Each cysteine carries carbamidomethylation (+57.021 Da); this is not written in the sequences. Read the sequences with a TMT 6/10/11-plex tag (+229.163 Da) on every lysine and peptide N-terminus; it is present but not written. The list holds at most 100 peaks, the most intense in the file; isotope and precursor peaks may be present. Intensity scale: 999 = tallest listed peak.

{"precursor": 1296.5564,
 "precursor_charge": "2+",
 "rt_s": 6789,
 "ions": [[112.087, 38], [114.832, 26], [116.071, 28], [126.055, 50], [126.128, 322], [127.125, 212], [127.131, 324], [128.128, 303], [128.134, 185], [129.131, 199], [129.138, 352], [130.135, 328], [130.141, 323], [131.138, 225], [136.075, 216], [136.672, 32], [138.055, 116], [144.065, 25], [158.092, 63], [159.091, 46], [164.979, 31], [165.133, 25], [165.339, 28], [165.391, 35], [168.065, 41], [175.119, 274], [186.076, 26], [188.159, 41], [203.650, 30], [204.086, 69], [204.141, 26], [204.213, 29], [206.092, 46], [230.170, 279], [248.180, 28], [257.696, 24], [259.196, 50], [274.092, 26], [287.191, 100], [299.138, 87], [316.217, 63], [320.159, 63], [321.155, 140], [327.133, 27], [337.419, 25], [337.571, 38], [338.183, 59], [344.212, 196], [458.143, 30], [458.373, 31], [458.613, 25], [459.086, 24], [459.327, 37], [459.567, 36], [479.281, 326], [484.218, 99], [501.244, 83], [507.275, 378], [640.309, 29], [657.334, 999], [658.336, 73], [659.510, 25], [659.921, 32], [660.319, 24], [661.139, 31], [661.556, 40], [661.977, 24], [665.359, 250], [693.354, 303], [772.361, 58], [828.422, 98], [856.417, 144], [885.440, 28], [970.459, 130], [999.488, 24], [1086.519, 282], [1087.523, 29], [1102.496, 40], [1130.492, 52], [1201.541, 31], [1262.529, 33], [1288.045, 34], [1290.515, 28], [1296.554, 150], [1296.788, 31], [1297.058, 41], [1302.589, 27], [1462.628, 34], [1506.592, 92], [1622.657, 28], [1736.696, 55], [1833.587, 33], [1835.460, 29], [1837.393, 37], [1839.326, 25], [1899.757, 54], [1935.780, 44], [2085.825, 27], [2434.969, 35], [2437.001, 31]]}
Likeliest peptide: GGYWYNCCTDSNLN(+0.98)GVYYR [0.99]
Modified residues: deamidation on N14 | Molecular formula: C111[13C]4H159N28[15N]O36S2 | Mass error: -2.5 ppm | Share of listed intensity explained: 86% | Cleavages seen: 17 of 18 | Source protein: Angiopoietin-related protein 7 (Angptl7, Q8R1Q3) | Protein positions: 282-300 | Observed mass: 2591.098 Da | Residues the ladder does not order: G15-V16
Marked peaks:
112.087: imm R-NH3
126.128: reporter ion
127.125: reporter ion
127.131: reporter ion
128.128: reporter ion
128.134: reporter ion
129.131: reporter ion
129.138: reporter ion
130.135: reporter ion
130.141: reporter ion
131.138: reporter ion
136.075: imm Y
158.092: y1-NH3
159.091: imm W
175.119: y1
230.170: intact tag
259.196: a1
287.191: b1
299.138: int. YY-CO
316.217: a2
320.159: int. GVY
321.155: y2-NH3
327.133: int. YY
338.183: y2
344.212: b2
479.281: a3
484.218: y3-NH3
501.244: y3
507.275: b3
640.309: y5-NH3
657.334: y5
658.336: y5 iso1
665.359: a4
693.354: b4
772.361: y6
828.422: a5
856.417: b5
885.440: y7
970.459: b6
999.488: y8
1086.519: y9
1087.523: y9 iso1
1102.496: a7
1130.492: b7
1201.541: y10
1262.529: a8
1288.045: p-NH3 2+
1290.515: b8
1296.554: p 2+
1297.058: p 2+ iso1
1302.589: y11
1462.628: y12
1506.592: b10
1622.657: y13
1736.696: y14
1899.757: y15
1935.780: b14
2085.825: y16

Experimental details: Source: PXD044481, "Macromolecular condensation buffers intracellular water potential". Sample organism: Mus musculus. Sample details: material: primary lung fibroblasts; tmt channels: control, hypoosmotic, hyperosmotic, low temperature, high temperature (duplicates) mixed in one run. Proteolysis: trypsin. Mass spectrometer Q Exactive, fragmentation HCD.